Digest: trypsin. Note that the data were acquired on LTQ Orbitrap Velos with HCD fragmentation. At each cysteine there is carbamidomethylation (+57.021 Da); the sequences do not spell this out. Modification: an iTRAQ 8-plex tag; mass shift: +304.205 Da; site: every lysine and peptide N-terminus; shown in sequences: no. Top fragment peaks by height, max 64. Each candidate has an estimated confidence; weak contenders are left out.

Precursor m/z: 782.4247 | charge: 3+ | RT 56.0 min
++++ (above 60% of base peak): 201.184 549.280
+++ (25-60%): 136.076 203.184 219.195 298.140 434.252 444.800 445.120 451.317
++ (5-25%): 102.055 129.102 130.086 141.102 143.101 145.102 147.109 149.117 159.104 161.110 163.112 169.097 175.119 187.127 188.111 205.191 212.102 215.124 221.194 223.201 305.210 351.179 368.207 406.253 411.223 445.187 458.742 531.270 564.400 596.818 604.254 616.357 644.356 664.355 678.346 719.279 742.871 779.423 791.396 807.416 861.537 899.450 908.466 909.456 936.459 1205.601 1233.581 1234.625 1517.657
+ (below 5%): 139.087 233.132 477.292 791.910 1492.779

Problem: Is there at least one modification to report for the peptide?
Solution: No modifications to list.

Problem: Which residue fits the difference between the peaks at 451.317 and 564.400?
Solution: Delta = 113.083; match: leucine or isoleucine (L/I) (residue mass 113.084).

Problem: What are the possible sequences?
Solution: EDPNRLYYEPAELK
Probability correct: 99%

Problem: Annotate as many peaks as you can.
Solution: imm. E (102.055) | imm. Y (136.076) | int(EPA) (298.140) | intact tag (305.210) | int(PNR) (368.207) | int(PAEL) (411.223) | b1 (434.252) | y1 (451.317) | b5²⁺ (458.742) | b2-H2O (531.270) | b2 (549.280) | y2 (564.400) | b7²⁺ (596.818) | int(PNRLY) (644.356) | b8²⁺ (678.346) | b9²⁺ (742.871) | b10²⁺ (791.396) | b10²⁺ 13C (791.910) | int(PNRLYY) (807.416) | y5 (861.537) | b5-NH3 (899.450)